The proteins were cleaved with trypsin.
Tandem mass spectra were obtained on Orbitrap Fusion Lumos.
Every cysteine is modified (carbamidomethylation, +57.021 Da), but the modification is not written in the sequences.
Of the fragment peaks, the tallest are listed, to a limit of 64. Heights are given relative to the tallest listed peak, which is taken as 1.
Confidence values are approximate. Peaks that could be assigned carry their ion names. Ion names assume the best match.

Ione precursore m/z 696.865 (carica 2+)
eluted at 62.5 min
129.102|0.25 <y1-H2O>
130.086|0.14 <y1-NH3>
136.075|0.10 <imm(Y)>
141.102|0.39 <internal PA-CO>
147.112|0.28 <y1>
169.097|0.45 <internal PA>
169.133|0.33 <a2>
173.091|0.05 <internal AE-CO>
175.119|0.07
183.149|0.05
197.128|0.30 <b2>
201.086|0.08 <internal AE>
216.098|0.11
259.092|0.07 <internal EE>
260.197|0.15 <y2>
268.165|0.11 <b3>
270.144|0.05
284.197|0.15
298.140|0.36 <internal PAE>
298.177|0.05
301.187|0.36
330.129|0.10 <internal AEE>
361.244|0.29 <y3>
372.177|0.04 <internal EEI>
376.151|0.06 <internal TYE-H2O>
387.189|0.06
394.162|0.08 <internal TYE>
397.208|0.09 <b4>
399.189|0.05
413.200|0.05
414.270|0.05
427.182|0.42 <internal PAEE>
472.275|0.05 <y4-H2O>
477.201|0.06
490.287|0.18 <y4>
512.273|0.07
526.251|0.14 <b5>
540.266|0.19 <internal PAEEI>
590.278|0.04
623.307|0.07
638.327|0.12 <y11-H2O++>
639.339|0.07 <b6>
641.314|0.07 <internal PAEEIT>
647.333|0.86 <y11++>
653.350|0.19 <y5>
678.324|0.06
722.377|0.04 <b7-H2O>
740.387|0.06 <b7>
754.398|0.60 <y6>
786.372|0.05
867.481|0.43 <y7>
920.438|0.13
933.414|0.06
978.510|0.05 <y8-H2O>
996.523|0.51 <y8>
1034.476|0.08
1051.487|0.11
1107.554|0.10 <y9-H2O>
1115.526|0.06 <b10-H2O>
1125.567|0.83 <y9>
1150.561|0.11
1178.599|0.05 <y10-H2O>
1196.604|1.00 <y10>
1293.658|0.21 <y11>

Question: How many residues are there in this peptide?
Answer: Length: 12 residues.

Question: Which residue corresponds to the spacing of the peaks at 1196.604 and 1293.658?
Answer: The step is 97.054; proline (P) has residue mass 97.053 and matches it.

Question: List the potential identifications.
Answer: {"VPAEEITYETLK": "99%"}

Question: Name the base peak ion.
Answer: At m/z 1196.604 the ion is y10, which denotes the last 10 residues (AEEITYETLK), charge 1+.

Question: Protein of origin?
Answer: Protein EFR3 homolog B (EFR3B, Q9Y2G0), residues 716 to 727.

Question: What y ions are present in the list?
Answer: y1, y2, y3, y4, y5, y6, y7, y8, y9, y10 and y11.